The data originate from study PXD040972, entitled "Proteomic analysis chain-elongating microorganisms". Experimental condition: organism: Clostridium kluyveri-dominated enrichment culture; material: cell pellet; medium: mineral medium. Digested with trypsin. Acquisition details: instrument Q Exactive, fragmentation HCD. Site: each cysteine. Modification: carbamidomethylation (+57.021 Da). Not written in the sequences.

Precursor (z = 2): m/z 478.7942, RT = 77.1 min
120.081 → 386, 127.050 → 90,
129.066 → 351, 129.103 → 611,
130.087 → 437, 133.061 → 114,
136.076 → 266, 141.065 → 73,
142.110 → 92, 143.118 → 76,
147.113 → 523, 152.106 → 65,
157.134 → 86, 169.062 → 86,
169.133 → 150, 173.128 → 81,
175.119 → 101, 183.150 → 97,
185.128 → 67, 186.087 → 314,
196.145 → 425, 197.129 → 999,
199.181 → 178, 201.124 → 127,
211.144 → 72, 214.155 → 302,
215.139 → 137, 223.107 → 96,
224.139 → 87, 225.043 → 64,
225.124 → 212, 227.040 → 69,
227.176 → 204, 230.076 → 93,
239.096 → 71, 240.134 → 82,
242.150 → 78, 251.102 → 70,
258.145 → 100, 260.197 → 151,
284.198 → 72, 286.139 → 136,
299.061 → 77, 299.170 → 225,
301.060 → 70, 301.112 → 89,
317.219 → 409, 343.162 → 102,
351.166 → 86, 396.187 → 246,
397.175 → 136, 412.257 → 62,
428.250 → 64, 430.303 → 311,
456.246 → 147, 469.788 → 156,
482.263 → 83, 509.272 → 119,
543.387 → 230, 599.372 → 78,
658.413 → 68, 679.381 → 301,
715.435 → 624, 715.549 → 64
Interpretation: QIGDILGIK
P(correct): 99%
Elemental formula: C43H77N11O13
Precursor error: +3.8 ppm
Share of listed intensity explained: 47%
Backbone bonds with an ion: 7 of 8
Residues the ladder does not order: Q1-I2
Interpreted peaks: 129.103 is y_1-H2O, 130.087 is y_1-NH3, 147.113 is y_1, 214.155 is a_2, 224.139 is b_2-H2O, 225.124 is b_2-NH3, 242.150 is b_2, 260.197 is y_2, 284.198 is internal-ILG, 286.139 is internal-IGD, 299.170 is b_3, 317.219 is y_3, 396.187 is b_4-H2O, 397.175 is b_4-NH3, 430.303 is y_4, 469.788 is prec-H2O²⁺, 509.272 is b_5-H2O, 543.387 is y_5, 658.413 is y_6, 679.381 is b_7-H2O, 715.435 is y_7